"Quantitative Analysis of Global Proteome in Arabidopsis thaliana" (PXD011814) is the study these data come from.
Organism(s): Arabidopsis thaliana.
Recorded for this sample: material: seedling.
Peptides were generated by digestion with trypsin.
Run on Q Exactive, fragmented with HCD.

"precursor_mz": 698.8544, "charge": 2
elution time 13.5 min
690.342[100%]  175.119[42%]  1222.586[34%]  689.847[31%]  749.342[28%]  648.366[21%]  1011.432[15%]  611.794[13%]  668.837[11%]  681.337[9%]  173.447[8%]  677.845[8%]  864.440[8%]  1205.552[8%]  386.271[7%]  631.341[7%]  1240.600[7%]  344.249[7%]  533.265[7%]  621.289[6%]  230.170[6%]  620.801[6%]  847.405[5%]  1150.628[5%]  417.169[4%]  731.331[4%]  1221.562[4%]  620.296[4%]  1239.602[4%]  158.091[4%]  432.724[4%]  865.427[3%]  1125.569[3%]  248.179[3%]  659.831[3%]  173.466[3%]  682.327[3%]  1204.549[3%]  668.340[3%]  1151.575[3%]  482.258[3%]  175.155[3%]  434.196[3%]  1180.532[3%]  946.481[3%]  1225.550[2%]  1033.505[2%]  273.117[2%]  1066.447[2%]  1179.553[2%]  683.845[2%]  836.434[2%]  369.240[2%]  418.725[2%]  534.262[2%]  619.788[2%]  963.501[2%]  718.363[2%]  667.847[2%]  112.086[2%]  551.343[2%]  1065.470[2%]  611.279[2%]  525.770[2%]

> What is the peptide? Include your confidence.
{"[+229.1629]-RFDSEVSGDR": 0.99}

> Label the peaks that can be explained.
175.119 = y(1) | 434.196 = y(4) | 533.265 = y(5) | 749.342 = y(7) | 1011.432 = y(9) | 386.271 = b(1) | 648.366 = b(3) | 864.440 = b(5) | 432.724 = b(5)++ | 963.501 = b(6) | 482.258 = b(6)++ | 525.770 = b(7)++ | 1222.586 = b(9) | 611.794 = b(9)++ | 158.091 = y(1)-NH3 | 273.117 = y(2)-NH3 | 417.169 = y(4)-NH3 | 731.331 = y(7)-H2O | 631.341 = b(3)-NH3 | 718.363 = b(4)-NH3 | 847.405 = b(5)-NH3 | 946.481 = b(6)-NH3 | 1033.505 = b(7)-NH3 | 1205.552 = b(9)-NH3 | 689.847 = precursor-H2O++ | 690.342 = precursor-NH3++ | 112.086 = imm(R-NH3) | 230.170 = intact tag

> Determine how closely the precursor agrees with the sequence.
The deviation from the calculated m/z of 698.8545 is -0.2 ppm.

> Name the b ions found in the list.
b1, b3, b5, b6, b7 and b9.

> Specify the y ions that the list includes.
y1, y4, y5, y7 and y9.

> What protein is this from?
26S proteasome regulatory subunit 6A homolog B (RPT5B, O04019), residues 279 to 288; the same sequence is also encoded elsewhere (other genes: 4).